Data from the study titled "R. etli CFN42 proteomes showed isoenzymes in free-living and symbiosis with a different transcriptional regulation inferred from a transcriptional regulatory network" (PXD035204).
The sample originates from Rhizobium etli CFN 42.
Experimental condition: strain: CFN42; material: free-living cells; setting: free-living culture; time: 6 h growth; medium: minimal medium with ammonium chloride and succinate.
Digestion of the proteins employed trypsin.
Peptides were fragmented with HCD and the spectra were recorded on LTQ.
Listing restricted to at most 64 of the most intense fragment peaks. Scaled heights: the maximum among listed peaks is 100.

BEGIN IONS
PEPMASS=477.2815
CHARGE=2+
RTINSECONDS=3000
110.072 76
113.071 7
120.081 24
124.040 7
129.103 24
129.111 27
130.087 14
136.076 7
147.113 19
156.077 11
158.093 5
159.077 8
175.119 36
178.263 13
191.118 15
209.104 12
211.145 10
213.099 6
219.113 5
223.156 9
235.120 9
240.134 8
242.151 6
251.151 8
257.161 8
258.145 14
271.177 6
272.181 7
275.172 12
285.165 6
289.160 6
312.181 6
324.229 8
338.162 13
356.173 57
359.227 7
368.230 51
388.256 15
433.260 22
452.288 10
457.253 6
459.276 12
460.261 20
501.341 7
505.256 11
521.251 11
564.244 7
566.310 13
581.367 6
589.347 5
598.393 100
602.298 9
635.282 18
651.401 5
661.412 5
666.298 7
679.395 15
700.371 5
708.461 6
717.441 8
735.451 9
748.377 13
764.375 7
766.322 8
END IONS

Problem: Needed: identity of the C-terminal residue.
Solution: That is lysine (K).

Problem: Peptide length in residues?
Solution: 8 residues.

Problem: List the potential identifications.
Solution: FAHPLLQK - near certain

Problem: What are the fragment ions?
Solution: H immonium (110.07), F immonium (120.08), y1-H2O (129.10), y1-NH3 (130.09), y1 (147.11), a2 (191.12), internal-AH (209.10), internal-PL (211.15), b2 (219.11), internal-HP (235.12), internal-LQ (242.15), y2-H2O (257.16), y2-NH3 (258.15), y2 (275.17), internal-PLL (324.23), b3-H2O (338.16), b3 (356.17), y6++ (368.23), y3 (388.26), internal-PLLQ (452.29), y4 (501.34), b5 (566.31), y5-NH3 (581.37), y5 (598.39), a6 (651.40), b6 (679.40), y6 (735.45)

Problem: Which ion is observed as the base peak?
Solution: The peak at m/z 598.393 comes from y5, that is, the last 5 residues (PLLQK), charge 1+.